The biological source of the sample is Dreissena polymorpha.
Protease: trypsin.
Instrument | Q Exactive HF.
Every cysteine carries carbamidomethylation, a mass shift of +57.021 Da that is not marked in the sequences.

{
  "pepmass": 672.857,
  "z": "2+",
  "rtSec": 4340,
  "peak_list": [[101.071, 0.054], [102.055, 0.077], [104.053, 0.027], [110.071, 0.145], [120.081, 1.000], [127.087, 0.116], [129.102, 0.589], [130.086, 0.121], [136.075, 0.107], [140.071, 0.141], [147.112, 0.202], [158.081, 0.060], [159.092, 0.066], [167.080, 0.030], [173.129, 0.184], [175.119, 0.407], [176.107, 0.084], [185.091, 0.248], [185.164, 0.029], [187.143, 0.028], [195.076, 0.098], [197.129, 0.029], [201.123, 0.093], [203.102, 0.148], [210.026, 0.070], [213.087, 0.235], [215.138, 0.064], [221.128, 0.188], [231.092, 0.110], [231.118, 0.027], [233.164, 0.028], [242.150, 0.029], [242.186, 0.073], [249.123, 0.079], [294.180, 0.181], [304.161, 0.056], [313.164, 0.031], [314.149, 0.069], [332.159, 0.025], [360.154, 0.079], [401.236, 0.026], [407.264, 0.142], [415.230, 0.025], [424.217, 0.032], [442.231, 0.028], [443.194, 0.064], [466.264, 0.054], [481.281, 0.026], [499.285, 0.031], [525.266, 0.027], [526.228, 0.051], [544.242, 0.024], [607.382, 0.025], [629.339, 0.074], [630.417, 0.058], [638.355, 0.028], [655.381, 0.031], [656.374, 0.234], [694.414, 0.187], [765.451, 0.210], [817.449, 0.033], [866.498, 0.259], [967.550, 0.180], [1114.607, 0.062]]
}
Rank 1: ETFTTASSLLFK 99%
Modified residues: none; Chemical formula: C62H97N13O20; Explained intensity: 58%; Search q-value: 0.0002; Species: Dreissena polymorpha; Neutral mass: 1343.699 Da
Fragment assignments:
- imm. F, 120.081
- y1-18, 129.102
- y8, 866.498
- b2-18, 213.087
- y7, 765.451
- y1, 147.112
- internal TF-28, 221.128
- y6, 694.414
- internal SL-28, 173.129
- y2, 294.180
- y9, 967.550
- a2, 203.102
- y3, 407.264
- y1-17, 130.086
- internal SL, 201.123
- b3-18, 360.154
- internal TF, 249.123
- a1, 102.055
- y10, 1114.607
- y5, 607.382